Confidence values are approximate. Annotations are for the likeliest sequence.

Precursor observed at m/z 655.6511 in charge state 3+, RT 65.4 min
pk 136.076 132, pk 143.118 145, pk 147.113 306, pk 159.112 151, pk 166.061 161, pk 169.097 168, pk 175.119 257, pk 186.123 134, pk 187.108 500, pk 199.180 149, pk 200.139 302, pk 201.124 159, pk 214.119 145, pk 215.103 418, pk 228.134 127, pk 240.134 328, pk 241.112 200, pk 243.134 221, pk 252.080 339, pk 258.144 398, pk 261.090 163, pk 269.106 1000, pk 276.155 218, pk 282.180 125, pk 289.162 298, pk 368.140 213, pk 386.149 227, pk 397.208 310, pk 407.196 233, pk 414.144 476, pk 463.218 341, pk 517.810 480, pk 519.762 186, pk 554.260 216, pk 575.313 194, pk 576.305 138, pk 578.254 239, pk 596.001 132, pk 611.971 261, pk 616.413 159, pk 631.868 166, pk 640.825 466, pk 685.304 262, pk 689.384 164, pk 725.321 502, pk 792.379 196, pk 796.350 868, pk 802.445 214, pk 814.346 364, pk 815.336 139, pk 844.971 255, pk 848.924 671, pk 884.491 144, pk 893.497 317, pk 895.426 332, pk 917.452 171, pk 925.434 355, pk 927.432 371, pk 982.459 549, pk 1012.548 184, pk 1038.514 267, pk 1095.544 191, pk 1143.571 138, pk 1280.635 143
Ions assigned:
y(1)+	147.113
y(2)+	276.155
y(3)+	407.196
y(4)+	554.260
y(5)+	685.304
y(6)+	814.346
y(7)+	927.432
y(13)++	792.379
y(14)++	848.924
y(15)++	917.452
y(15)+++	611.971
b(2)+	269.106
b(8)+	925.434
b(8)++	463.218
b(9)+	1038.514
b(9)++	519.762
b(10)++	576.305
b(11)+	1280.635
b(11)++	640.825
y(2)-H2O+	258.144
a(2)+	241.112
int IE	243.134
int EM	261.090
Top candidate: MHIDRNTGIIEMFMEK
Reliability: confident, 99%
Modified residues: none; Elemental formula: C84H137N23O25S3; Calculated mass: 1963.9318 Da; Precursor mass error: -0.2 ppm; Matched intensity: 40%; Cleavages seen: 11 of 15; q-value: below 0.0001; Protein match: Myomesin-1 (Myom1, Q62234); Location: 1274-1289; Taxon: Mus musculus; Order not shown by the fragments: D4-G8

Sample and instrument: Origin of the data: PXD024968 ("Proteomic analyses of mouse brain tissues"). Species of origin: Mus musculus. For digestion, trypsin was used. Mass spectrometer: Q Exactive HF. Fragmentation method: HCD.